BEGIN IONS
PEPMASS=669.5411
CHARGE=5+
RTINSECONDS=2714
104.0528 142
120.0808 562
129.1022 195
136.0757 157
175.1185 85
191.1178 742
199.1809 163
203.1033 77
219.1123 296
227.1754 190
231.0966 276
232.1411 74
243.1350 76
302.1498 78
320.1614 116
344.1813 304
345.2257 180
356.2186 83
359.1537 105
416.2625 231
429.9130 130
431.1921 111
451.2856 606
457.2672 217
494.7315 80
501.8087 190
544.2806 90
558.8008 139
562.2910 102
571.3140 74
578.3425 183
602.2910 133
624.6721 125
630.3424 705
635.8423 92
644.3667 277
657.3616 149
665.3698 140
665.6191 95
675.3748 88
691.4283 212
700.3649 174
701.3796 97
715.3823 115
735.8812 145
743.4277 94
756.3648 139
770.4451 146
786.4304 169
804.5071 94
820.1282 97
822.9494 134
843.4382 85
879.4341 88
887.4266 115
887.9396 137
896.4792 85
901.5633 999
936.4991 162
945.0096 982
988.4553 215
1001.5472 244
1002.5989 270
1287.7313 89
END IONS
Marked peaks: y1 +R = 175.12 | y2 +G = 232.14 | y3 +L = 345.23 | y4 +A = 416.26 | y7 +GNQ = 715.38 | y8 +A = 786.43 | y16²⁺ = 887.94 | y23³⁺ = 843.44 | b3 +KDD = 359.15 | b10²⁺ = 571.31 | b11²⁺ +E = 635.84 | b12²⁺ +E = 700.36 | b13²⁺ +A = 735.88 | y16-NH3²⁺ = 879.43 | M immonium = 104.05 | Y immonium = 136.08
What it could be:
  KDDPKMTVLLEEAVNSYTKTYMAGNQALGR, good
Formula: C144H235N39O48S2; Monoisotopic mass: 3342.6588 Da; Precursor error: +3.1 ppm; Bond coverage: 13 of 29; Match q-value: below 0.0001; Taxon: Akkermansia muciniphila; Measured neutral mass: 3342.669 Da; Order taken from the database: K1-D3, P4-T7, V8-L10, N15-M22, G24-Q26
Probably mixed in: AFTELLLPFKDNPGMTPLLQFKR, 4+, precursor 669.87. Ions: b2 = 219.11 | b3 = 320.16 | b5 = 562.29 | y4 = 578.34 | b6 = 675.37 | y5 = 691.43 | y6 = 804.51 | y7 = 901.56 | y11 = 1287.73

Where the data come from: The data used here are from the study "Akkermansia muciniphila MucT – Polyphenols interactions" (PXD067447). organism=Akkermansia muciniphila ATCC BAA-835. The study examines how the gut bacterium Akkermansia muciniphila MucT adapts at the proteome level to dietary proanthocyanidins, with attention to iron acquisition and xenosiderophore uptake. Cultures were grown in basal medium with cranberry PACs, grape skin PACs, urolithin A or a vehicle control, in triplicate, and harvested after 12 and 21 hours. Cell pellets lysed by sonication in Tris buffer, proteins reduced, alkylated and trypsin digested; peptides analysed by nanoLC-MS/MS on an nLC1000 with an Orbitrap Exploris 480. Sample conditions: strain: MucT (ATCC BAA-835); material: cells; medium: basal medium; treatment: vehicle control; time: 12 h. Digested with trypsin. Instrument: Orbitrap Exploris 480 (fragmentation by HCD).